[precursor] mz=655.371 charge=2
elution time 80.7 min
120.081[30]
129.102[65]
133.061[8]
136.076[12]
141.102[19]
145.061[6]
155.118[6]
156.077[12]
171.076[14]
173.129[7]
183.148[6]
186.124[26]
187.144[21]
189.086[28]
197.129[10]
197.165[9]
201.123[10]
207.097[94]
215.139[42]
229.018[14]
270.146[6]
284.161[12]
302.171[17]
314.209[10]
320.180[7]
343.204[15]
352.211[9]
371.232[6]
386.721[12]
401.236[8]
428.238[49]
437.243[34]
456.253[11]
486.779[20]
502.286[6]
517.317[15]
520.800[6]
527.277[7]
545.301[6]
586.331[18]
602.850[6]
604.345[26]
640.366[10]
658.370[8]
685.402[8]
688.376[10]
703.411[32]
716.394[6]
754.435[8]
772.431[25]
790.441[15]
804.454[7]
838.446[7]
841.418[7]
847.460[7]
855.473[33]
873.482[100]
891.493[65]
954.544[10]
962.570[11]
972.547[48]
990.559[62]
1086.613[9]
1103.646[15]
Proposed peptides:
1) [Carbamidomethyl]-KFLASVSTVLTS - 50%
2) K[Carbamidomethyl]FLASVSTVLTS - 25%
3) something unlisted - 25%
Peak labels for the leading candidate:
873.482 b8-H2O
207.097 y2
891.493 b8
990.559 b9
972.547 b9-H2O
215.139 internal LT
437.243 b8-H2O²⁺
703.411 b6
120.081 immonium F
189.086 y2-H2O
604.345 b5
186.124 b1
772.431 b7-H2O
187.144 internal LT-CO
486.779 b9-H2O²⁺
586.331 b5-H2O
302.171 y3-H2O
517.317 b4
1103.646 b10
343.204 b6-H2O²⁺
790.441 b7
386.721 b7-H2O²⁺
962.570 a9
197.129 internal LT-H2O
201.123 internal TV
314.209 internal TVL
352.211 b6²⁺
1086.613 b10-NH3
685.402 b6-H2O
401.236 y4-H2O
320.180 y3
173.129 internal TV-CO
602.850 b11²⁺
502.286 y5-H2O

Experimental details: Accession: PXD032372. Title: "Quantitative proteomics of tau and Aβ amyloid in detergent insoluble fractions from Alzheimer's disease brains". The sample derives from Homo sapiens. Recorded for this sample: material: frontal cortex; clinical group: Alzheimer's disease. Protein cleavage by Lys-N. Fragmentation was carried out by HCD, with Orbitrap Eclipse as the instrument.